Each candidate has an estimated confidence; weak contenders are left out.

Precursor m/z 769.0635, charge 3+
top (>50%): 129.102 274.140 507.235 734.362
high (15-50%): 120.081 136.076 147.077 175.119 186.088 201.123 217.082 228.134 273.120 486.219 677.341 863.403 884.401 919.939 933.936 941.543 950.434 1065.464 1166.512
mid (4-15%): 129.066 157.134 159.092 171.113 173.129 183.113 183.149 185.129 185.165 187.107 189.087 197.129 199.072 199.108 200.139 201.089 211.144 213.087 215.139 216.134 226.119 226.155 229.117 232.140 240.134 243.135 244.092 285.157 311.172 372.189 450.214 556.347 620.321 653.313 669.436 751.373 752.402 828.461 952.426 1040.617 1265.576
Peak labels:
y1 +R 175.119
y2 +G 232.140
y4 +SM 450.214
y5 +G 507.235
y6 +I 620.321
y7 +G 677.341
y8 +G 734.362
y9 +E 863.403
y10 +S 950.434
y11 +D 1065.464
y12 +T 1166.512
y13 +V 1265.576
b2 +IS 201.123
b5 +KLN 556.347
b6 +L 669.436
b9 +SGQ 941.543
b10 +V 1040.617
b2-H2O 183.113
a2 173.129
GI internal 171.113
GQ internal 186.088
TD-CO internal 189.087
TD-H2O internal 199.072
LN-CO internal 200.139
SK internal 216.134
TD internal 217.082
LN internal 228.134
EGG internal 244.092
SGQ internal 273.120
GQV internal 285.157
NLSG internal 372.189
Putative peptide: ISKLNLSGQVVTDSEGGIGSMGR, probability 0.99
Mods: none
Calculated monoisotopic mass: 2304.1744 Da
Matched intensity: 54%
Backbone bonds with an ion: 16 of 22
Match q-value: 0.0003
From protein: geranylgeranyl diphosphate synthase (CC77DRAFT_1075893, A0A177DDR1)
Location: 174-196
Precursor neutral mass: 2304.169 Da
Residues the ladder does not order: I1-S2, K3-N5, S7-Q9, S20-M21

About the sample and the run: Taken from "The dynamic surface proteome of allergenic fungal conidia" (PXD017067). The sample: organism: Alternaria alternata; material: resting conidia. Proteolysis: trypsin. The experiment used Q Exactive as its mass spectrometer.